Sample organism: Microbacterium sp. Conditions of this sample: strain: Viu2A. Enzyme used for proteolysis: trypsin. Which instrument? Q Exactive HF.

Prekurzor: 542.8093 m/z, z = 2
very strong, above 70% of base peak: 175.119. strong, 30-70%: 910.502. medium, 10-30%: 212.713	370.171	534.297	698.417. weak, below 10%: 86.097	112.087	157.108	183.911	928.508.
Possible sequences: {"RLEVSLPDR": 0.90}
Theoretical neutral mass: 1083.6037 Da
Intensity explained: 91%
Measured neutral mass: 1083.604 Da
Annotated peaks: 86.097 Imm-L/I, 112.087 Imm-R-NH3, 157.108 y1-H2O, 175.119 y1, 370.171 y3-NH3, 534.297 precursor-NH3^2, 698.417 b6, 910.502 b8, 928.508 y8